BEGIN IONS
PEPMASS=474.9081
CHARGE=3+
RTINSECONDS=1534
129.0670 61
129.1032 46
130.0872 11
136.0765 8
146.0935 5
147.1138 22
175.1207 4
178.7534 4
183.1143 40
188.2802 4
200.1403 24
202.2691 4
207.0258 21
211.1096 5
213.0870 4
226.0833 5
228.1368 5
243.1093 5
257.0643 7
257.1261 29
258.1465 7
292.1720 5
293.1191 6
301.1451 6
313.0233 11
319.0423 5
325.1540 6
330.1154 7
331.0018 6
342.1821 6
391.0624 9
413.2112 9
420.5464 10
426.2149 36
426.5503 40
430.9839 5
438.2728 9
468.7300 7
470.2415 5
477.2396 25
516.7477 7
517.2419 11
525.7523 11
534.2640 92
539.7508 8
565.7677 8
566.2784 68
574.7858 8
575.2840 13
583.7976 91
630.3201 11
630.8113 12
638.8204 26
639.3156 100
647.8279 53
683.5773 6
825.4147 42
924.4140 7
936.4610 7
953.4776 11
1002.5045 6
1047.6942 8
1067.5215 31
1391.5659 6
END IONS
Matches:
1) GAQVNQTERYEK (99%)
Modified residues: none | Molecular formula: C59H95N19O22 | Monoisotopic mass: 1421.6899 Da | Matched intensity: 64% | Bond coverage: 6 of 11 | Order not fixed by the main ion series: G1-A2, T7-E11
Labelled peaks: 147.1138 y1+ | 825.4147 y6+ | 413.2112 y6++ | 953.4776 y7+ | 477.2396 y7++ | 1067.5215 y8+ | 534.2640 y8++ | 583.7976 y9++ | 647.8279 y10++ | 129.0670 b2+ | 257.1261 b3+ | 470.2415 b5+ | 129.1032 y1-H2O+ | 130.0872 y1-NH3+ | 258.1465 y2-H2O+ | 211.1096 y3-H2O++ | 468.7300 y7-NH3++ | 525.7523 y8-NH3++ | 575.2840 y9-NH3++ | 638.8204 y10-H2O++ | 639.3156 y10-NH3++ | 565.7677 b10-NH3++ | 200.1403 int(QV-CO) | 228.1368 int(QV) | 243.1093 int(NQ) | 342.1821 int(QVN) | 136.0765 Y immonium

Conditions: Sample species: Homo sapiens. The peptides come from proteins digested with trypsin. Tandem mass spectra were obtained by HCD.